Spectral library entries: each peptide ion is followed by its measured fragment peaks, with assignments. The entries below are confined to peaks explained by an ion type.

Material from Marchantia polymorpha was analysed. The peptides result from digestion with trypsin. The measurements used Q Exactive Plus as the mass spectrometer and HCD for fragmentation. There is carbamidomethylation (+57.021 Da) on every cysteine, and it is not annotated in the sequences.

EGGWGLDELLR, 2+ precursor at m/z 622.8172
102.055=3 a1
143.117=2 internal GL-CO
159.078=2 a2
159.091=43 immonium W
169.060=9 b2-H2O
171.113=1 internal GL
175.118=15 y1
187.071=3 b2
226.081=2 b3-H2O
271.175=1 y2-NH3
288.202=8 y2
301.130=4 internal GGW
358.157=2 internal LDE
401.286=9 y3
402.176=8 a4
412.160=11 b4-H2O
415.181=1 internal GLDE
430.171=2 b4
459.197=1 a5
469.182=17 b5-H2O
487.192=3 b5
492.759=2 y8-NH3++
501.272=2 y8++
512.317=2 y4-H2O
530.328=17 y4
582.263=2 b6-H2O
645.355=37 y5
697.296=1 b7-H2O
758.438=20 y6
797.449=1 y7-H2O
798.438=1 y7-NH3
815.460=100 y7
1001.539=7 y8
1058.561=6 y9
1115.574=3 y10
P(correct): 99%

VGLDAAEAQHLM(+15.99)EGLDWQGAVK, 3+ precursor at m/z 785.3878
110.071=17 immonium H
129.102=32 a2
130.086=13 y1-NH3
143.118=38 internal GL-CO
147.113=28 y1
157.097=55 b2
159.091=23 immonium W
171.112=24 internal GL
187.070=10 internal DA
201.123=10 internal LD-CO
228.133=18 internal GAV
229.118=29 internal LD
246.181=29 y2
270.181=28 b3
286.139=50 internal GLD
343.162=18 internal AAEA
357.176=29 internal GLDA
367.198=10 b4-H2O
374.239=43 y4
385.207=36 b4
456.246=11 b5
502.300=15 y5
688.377=48 y6
750.367=38 y13++
803.407=21 y7
805.390=12 y14-H2O++
805.887=18 y14-NH3++
814.400=11 y14++
849.915=42 y15++
882.439=12 y16-CH4SO++
905.431=20 y16-H2O++
914.437=53 y16++
917.958=33 y17-CH4SO++
941.436=11 y17-NH3++
949.955=97 y17++
953.475=19 y18-CH4SO++
973.509=27 y9
976.956=10 y18-NH3++
985.474=72 y18++
1010.989=34 y19-CH4SO++
1034.480=15 y19-NH3++
1042.989=100 y19++
1096.047=18 y21-CH4SO++
1099.527=13 y20++
1102.548=21 y10
1128.039=52 y21++
1185.587=18 y11-CH4SO
1249.581=24 y11
1362.671=18 y12
1499.736=11 y13
P(correct): 99%

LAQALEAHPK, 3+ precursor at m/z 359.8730
101.071=22 immonium Q
102.055=26 immonium E
110.072=39 immonium H
129.102=81 y1-H2O
130.086=38 y1-NH3
147.112=100 y1
157.133=62 a2
185.128=32 b2
244.165=55 y2
313.185=10 b3
338.145=17 internal EAH
438.241=17 y8-H2O++
438.734=19 y8-NH3++
451.231=9 internal LEAH
452.260=20 y4
581.304=28 y5
694.389=17 y6
765.423=24 y7
P(correct): 99%

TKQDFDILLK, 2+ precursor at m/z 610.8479
101.071=3 immonium Q
120.081=10 immonium F
129.102=100 y1-H2O
130.086=10 y1-NH3
147.112=21 y1
212.139=11 b2-H2O
213.123=2 b2-NH3
230.149=27 b2
244.091=2 internal QD
260.196=14 y2
340.197=3 b3-H2O
358.208=8 b3
373.280=10 y3
378.129=4 internal DFD
486.363=7 y4
487.270=3 y8-H2O++
491.212=5 internal DFDI
506.185=4 internal QDFD
560.324=12 y9++
601.395=2 y5
601.846=3 prec-H2O++
735.329=4 b6
748.458=6 y6
848.411=6 b7
863.485=18 y7
961.496=6 b8
973.536=6 y8-H2O
974.518=16 y8-NH3
991.543=31 y8
P(correct): 99%